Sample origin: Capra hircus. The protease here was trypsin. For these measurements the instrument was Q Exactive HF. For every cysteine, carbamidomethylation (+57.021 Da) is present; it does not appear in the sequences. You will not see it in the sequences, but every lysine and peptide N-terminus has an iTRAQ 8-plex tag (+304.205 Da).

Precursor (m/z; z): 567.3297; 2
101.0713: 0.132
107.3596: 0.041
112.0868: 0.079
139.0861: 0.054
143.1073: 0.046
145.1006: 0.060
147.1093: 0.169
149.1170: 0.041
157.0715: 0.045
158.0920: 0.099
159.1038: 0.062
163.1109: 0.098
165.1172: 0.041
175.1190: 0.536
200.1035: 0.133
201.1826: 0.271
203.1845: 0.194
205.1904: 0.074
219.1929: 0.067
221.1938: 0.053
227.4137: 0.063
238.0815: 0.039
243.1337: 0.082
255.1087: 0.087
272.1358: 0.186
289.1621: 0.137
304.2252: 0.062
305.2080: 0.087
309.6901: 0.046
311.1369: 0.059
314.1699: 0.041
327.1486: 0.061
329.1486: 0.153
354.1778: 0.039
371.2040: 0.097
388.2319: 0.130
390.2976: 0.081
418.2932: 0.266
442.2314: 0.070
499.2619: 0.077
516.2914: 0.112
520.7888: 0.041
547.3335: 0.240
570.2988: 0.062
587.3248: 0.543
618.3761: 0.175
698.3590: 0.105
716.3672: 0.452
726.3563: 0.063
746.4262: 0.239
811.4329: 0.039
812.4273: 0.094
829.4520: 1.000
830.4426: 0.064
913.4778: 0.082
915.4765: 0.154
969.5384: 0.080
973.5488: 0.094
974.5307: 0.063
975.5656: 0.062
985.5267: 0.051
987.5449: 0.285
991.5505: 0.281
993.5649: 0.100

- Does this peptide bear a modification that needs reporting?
  No modification to report.

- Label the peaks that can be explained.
  101.07 imm(Q), 112.09 imm(R-NH3), 158.09 y1-NH3, 175.12 y1, 200.10 internal AQ, 272.14 y2-NH3, 289.16 y2, 371.20 y3-NH3, 388.23 y3, 390.30 a1, 418.29 b1, 499.26 y4-NH3, 516.29 y4, 547.33 b2, 570.30 y5-NH3, 587.32 y5, 618.38 b3, 698.36 y6-H2O, 716.37 y6, 746.43 b4

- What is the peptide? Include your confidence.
  LEAQVNR
Certainty: firm, 99%